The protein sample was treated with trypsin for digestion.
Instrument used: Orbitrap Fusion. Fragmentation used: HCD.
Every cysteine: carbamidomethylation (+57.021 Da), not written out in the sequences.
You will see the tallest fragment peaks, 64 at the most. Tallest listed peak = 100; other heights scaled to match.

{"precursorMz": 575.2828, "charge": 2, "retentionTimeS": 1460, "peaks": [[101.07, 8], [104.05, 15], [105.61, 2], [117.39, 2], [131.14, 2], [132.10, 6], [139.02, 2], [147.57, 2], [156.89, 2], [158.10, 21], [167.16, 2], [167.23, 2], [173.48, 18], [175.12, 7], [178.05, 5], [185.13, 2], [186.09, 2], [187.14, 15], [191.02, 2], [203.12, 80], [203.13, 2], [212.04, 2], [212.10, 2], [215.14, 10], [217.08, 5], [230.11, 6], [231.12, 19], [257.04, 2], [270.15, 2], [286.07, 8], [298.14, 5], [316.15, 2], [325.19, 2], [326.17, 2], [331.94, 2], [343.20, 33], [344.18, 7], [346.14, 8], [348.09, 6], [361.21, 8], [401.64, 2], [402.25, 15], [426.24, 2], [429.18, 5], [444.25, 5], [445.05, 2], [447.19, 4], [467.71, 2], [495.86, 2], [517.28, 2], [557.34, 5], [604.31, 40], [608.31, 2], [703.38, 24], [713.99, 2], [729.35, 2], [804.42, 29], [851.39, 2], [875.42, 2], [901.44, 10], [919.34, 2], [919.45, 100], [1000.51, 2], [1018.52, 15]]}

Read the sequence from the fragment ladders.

Taking the precursor at m/z 575.2828 with its charge of 2+, we get a neutral mass of 1148.551 Da.

y series read C-terminus first; origin at water plus a proton (19.018):
y1 175.12: +156.10 = R
y3 402.25: +227.13 = possibly A + R, or L/I + N, or Q + V (order not shown)
y4 517.28: +115.03 = D
y5 604.31: +87.03 = S
y6 703.38: +99.07 = V
y7 804.42: +101.04 = T
y8 919.45: +115.03 = D
y9 1018.52: +99.07 = V
Delta (MH+ - last y): 131.04 = M

b series | from N-terminus | start H+ (1.007):
b2 231.12: +230.11 = possibly M + V (order not shown)
b3 346.14: +115.02 = D
b4 447.19: +101.05 = T

Sequence with mass gaps: MVDTVSD<gap 227.13>R.

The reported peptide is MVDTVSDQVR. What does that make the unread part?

QV accounts for the 227.13 gap (calc. 227.127).
Calculated mass 1148.550 Da; observed 1148.551 Da.

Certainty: high
Ion assignments:
m/z 919.45: y8
m/z 203.12: a2
m/z 604.31: y5
m/z 804.42: y7
m/z 703.38: y6
m/z 231.12: b2
m/z 402.25: y3
m/z 1018.52: y9
m/z 104.05: imm M
m/z 901.44: y8-H2O
m/z 101.07: imm Q
m/z 346.14: b3
m/z 175.12: y1
m/z 298.14: int(VDT-H2O)
m/z 217.08: int(DT)
m/z 429.18: b4-H2O
m/z 447.19: b4
m/z 517.28: y4
m/z 316.15: int(VDT)
m/z 1000.51: y9-H2O